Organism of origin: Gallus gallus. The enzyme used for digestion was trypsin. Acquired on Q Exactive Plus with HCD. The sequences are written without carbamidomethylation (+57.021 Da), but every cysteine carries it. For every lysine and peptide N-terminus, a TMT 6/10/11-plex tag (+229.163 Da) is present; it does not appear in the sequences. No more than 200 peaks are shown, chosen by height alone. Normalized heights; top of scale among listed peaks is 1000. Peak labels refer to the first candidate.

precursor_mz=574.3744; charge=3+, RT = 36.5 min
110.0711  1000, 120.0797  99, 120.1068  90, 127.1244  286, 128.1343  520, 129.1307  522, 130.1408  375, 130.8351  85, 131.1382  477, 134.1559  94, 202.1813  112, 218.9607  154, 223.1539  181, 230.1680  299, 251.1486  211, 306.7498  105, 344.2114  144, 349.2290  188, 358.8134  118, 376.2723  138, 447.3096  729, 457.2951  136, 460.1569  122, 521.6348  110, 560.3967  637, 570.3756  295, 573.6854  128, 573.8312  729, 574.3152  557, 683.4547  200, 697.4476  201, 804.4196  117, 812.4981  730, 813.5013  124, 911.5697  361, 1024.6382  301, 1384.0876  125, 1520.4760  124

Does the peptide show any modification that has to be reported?
No, there is none to report.

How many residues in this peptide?
Peptide length = 11 residues.

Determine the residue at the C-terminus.
Lysine, i.e. K.

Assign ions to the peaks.
376.2723 [y1], 447.3096 [y2], 560.3967 [y3], 697.4476 [y4], 349.2290 [y4^2+], 344.2114 [b1], 457.2951 [b2], 570.3756 [b3], 683.4547 [b4], 812.4981 [b5], 911.5697 [b6], 1024.6382 [b7], 223.1539 [internal LH-CO], 251.1486 [internal LH], 110.0711 [immonium H], 230.1680 [intact tag], 127.1244 [reporter], 128.1343 [reporter], 129.1307 [reporter], 130.1408 [reporter], 131.1382 [reporter], 813.5013 [b5 isotope]

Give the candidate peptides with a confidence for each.
NLLLEVLHLAK
Confidence in the match: 0.99